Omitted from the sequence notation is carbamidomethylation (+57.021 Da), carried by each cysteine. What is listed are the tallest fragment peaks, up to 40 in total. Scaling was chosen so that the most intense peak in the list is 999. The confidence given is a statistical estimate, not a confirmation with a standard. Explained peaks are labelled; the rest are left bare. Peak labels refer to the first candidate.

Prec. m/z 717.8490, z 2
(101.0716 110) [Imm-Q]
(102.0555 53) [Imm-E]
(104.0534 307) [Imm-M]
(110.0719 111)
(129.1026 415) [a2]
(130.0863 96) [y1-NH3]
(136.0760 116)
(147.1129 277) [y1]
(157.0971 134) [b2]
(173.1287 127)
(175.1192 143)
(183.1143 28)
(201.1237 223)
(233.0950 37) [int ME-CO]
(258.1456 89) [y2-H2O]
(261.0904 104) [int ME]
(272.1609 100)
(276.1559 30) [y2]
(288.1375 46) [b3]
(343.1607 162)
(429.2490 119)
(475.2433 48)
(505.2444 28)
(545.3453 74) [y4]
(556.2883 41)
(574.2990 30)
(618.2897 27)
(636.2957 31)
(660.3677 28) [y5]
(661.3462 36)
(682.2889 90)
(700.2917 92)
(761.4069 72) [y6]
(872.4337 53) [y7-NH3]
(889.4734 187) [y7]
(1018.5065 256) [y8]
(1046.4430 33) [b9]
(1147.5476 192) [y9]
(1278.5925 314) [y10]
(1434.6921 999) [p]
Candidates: {"GVMEEQTDRLEK": 0.99}
Modified residues: none
Chemical formula: C58H99N17O23S
Theoretical neutral mass: 1433.6820 Da
Error: +1.0 ppm
Explained intensity: 72%
Bonds covered: 10 of 11
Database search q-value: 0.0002
From protein: VSG expression site-associated protein 221A (P04478)
Protein's organism: Trypanosoma brucei
Observed mass: 1433.683 Da
Order not shown by the fragments: G1-V2

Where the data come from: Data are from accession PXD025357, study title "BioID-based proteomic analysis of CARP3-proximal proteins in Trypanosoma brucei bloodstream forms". The sample was taken from Trypanosoma brucei. Sample details: material: cells; time: bloodstream form. The proteins underwent trypsin digestion. Data acquired on Q Exactive. Where isotope peaks gave a fragment's charge, it was converted to its singly charged m/z.